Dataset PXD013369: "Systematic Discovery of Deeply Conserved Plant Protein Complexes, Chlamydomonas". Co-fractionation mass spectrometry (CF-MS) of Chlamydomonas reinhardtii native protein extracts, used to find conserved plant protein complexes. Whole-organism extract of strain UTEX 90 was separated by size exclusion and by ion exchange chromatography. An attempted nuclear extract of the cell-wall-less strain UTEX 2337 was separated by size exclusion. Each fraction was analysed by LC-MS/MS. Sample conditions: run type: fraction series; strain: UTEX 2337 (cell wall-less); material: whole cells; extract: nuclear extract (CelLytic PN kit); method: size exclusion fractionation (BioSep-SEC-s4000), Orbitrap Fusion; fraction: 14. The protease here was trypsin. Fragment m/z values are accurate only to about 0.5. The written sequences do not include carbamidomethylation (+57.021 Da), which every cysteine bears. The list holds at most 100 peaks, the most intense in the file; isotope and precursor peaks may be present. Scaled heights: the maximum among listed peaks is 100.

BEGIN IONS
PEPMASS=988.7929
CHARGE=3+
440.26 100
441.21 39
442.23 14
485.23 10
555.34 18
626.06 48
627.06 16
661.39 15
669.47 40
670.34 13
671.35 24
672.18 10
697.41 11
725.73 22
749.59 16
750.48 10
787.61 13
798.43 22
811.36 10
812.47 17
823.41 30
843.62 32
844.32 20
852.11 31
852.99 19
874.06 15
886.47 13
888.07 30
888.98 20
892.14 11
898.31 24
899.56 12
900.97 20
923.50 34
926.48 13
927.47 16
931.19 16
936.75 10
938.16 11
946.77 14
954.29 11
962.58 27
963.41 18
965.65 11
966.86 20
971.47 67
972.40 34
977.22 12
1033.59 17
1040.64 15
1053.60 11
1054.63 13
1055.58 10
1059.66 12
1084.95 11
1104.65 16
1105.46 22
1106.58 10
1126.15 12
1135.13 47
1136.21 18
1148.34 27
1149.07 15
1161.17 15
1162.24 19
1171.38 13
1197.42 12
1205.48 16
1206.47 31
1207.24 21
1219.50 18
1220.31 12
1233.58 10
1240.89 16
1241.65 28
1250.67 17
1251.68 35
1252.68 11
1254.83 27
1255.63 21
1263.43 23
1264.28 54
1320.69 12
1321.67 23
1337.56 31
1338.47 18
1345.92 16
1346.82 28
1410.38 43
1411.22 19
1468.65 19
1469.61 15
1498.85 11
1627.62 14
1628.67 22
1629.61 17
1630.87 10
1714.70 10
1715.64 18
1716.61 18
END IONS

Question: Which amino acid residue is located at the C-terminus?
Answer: The residue is lysine (K).

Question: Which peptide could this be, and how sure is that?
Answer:
1. NCPIWSQFADTFCSPVQQTAADPPVK, 99%

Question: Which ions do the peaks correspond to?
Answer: 440.26 y4; 626.06 y6 or y12 2+; 669.47 y13 2+; 441.21 y4 iso1; 1337.56 y13; 671.35 b5; 798.43 y8; 555.34 y5; 1338.47 y13 iso1; 1219.50 b10; 1250.67 y12; 931.19 y17 2+; 1205.48 b21 2+; 1240.89 y22 2+; 749.59 y14 2+; 1345.92 y24 2+; 1627.62 b13; 926.48 y9; 886.47 b7; 1054.63 y10; 1220.31 b10 iso1; 1320.69 b11 or y13-NH3; 697.41 y7; 672.18 b5 iso1; 1714.70 b14; 1233.58 y12-NH3; 1055.58 y10 iso1; 485.23 b4

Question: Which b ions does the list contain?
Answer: b4, b5, b7, b10, b13, b14 and b21.

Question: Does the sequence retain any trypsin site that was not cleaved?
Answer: Missed sites: 0.

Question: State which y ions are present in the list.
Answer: y4, y5, y7, y8, y9, y10, y12, y13, y14, y17, y22 and y24.